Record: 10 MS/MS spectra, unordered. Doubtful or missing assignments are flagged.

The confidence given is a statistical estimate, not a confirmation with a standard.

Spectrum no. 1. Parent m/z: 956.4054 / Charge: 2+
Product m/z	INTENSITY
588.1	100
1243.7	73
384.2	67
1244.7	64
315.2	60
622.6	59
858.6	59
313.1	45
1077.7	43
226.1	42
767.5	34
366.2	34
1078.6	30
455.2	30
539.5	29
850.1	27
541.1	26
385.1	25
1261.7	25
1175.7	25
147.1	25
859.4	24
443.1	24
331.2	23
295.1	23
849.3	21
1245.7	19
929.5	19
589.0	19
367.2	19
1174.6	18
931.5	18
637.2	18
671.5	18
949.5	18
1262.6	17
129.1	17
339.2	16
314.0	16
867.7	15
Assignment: ENSAAPS(ph)PGRPQSAS(ph)PAK, probable
Identified fragments: 147.1 y1 +K, 315.2 y3 +PA, 1175.7 y11, 331.2 b3 +ENS, 637.2 b12(2+), 129.1 y1-H2O, 767.5 y8-H3PO4, 1077.7 y11-H3PO4, 539.5 y11-H3PO4(2+), 226.1 b2-H2O, 313.1 b3-H2O, 949.5 b10-H3PO4, 1174.6 b12-H3PO4, 588.1 b12-H3PO4(2+), 1261.7 b13-H3PO4, 384.2 b4-H2O or y4-H3PO4, 455.2 b5-H2O or y5-H3PO4, 671.5 y13-H3PO4(2+) or b13-H2O(2+), 1262.6 b13-H3PO4 isotope

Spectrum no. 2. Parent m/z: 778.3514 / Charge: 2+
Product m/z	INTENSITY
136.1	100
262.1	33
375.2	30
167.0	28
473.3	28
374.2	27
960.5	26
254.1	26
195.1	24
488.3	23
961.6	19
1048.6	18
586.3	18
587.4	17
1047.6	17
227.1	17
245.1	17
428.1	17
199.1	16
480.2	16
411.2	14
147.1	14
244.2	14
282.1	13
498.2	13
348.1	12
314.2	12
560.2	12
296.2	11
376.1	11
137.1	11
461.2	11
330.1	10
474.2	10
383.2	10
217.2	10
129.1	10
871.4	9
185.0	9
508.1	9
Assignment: DS(ph)PESPFEVIIDK, probable
Identified fragments: 147.1 y1 +K, 262.1 y2 +D, 375.2 y3 +I, 488.3 y4 +I, 587.4 y5 +V, 960.5 y8 +PFE, 1047.6 y9 +S, 129.1 y1-H2O, 244.2 y2-H2O, 245.1 y2-NH3, 185.0 b2-H3PO4, 282.1 b3-H3PO4, 411.2 b4-H3PO4, 498.2 b5-H3PO4, 871.4 b8-H3PO4, 961.6 y8 isotope

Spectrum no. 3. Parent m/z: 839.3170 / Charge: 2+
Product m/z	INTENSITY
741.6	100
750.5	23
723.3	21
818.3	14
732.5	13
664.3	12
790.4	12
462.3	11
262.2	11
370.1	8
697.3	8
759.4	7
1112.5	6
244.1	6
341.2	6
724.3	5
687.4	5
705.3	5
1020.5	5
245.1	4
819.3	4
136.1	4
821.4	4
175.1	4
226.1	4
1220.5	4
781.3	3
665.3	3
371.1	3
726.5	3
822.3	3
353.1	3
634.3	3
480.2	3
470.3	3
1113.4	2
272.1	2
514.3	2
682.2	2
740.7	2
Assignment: no peptide assigned

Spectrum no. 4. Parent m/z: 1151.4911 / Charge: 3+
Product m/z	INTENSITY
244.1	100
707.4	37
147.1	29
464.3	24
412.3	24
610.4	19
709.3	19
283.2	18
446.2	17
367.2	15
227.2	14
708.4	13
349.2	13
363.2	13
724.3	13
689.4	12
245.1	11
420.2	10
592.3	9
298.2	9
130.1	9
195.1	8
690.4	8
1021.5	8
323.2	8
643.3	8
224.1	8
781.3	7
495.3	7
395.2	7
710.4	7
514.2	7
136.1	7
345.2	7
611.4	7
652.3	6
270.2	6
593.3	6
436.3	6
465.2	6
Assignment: no confident match

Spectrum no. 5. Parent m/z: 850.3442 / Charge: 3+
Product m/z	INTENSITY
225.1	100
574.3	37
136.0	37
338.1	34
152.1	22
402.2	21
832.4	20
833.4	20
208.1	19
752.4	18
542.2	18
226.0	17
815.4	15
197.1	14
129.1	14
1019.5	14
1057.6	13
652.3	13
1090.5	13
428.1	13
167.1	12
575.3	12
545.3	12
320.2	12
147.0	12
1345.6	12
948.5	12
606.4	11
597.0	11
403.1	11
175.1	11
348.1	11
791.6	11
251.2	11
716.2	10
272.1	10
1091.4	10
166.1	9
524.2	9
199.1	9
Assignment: none found

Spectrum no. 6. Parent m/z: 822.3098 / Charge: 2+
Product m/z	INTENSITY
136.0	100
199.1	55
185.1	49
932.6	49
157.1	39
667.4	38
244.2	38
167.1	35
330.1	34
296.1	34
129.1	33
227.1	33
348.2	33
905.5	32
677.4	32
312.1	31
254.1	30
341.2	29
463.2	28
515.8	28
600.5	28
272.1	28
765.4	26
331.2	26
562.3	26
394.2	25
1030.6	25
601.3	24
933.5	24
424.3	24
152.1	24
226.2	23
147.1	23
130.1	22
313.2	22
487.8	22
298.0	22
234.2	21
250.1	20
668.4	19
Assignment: ESEPES(ph)PMDVDNSK, probable
Identified fragments: 147.1 y1 +K, 234.2 y2 +S, 348.2 y3 +N, 463.2 y4 +D, 562.3 y5 +V, 677.4 y6 +D, 905.5 y8 +PM, 129.1 y1-H2O, 487.8 y9-H3PO4(2+), 199.1 b2-H2O

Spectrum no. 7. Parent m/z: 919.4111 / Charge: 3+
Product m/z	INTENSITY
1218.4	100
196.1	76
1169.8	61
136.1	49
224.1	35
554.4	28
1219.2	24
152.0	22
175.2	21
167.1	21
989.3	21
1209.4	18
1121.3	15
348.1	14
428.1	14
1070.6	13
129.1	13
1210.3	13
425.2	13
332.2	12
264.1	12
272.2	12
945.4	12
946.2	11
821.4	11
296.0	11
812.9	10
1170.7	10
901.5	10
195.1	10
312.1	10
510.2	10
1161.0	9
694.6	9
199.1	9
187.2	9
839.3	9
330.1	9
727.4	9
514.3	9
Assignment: unassigned

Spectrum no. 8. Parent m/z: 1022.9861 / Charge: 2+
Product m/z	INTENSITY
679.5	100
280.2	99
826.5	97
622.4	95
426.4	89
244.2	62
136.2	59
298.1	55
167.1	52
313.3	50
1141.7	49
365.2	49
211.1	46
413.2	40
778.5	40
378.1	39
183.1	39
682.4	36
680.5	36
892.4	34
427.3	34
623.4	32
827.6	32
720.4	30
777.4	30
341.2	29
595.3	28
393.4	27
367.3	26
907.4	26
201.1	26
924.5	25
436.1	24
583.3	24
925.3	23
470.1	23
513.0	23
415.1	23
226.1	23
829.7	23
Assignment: LPS(ph)ISDLDSIFGPVLS(ph)PK, favoured / LPSIS(ph)DLDSIFGPVLS(ph)PK, outside chance
Identified fragments, assuming the first: 244.2 y2 +PK, 623.4 y5 +VLS(ph), 720.4 y6 +P, 777.4 y7 +G, 924.5 y8 +F, 211.1 b2 +LP, 378.1 b3 +S(ph), 226.1 y2-H2O, 313.3 y3-H3PO4, 426.4 y4-H3PO4, 622.4 y6-H3PO4, 679.5 y7-H3PO4, 826.5 y8-H3PO4, 907.4 y8-NH3, 1141.7 y11-H3PO4, 280.2 b3-H3PO4, 393.4 b4-H3PO4, 595.3 b6-H3PO4, 183.1 a2, 427.3 y4-H3PO4 isotope, 680.5 y7-H3PO4 isotope, 827.6 y8-H3PO4 isotope

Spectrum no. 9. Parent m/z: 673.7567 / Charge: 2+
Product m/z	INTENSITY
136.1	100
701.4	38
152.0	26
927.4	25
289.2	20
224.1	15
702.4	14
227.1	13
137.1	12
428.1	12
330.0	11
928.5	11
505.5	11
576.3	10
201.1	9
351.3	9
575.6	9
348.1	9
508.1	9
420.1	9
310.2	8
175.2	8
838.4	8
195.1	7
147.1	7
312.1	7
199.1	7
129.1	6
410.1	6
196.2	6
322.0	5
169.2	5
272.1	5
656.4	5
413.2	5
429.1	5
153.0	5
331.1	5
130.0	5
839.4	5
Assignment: S(ph)AT(ph)PEPVTDNR, secure
Identified fragments: 175.2 y1 +R, 289.2 y2 +N, 701.4 y6, 351.3 y6(2+), 927.4 y8 +PE, 420.1 b3 +S(ph)AT(ph), 272.1 y2-NH3, 322.0 b3-H3PO4, 702.4 y6 isotope, 928.5 y8 isotope

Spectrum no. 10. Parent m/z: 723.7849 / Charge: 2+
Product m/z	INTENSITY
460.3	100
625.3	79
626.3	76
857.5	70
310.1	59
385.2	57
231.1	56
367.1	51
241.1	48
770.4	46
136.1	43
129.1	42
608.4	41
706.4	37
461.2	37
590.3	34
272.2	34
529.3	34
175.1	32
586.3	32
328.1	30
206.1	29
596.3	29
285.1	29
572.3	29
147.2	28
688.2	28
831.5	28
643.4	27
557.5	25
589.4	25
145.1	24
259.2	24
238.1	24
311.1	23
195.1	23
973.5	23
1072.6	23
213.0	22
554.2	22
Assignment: no peptide assigned

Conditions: The sample analysed here came from Mus musculus. Instrument of acquisition: Orbitrap Fusion Lumos. Fragments were measured at unit resolution, so match them within 0.5 m/z.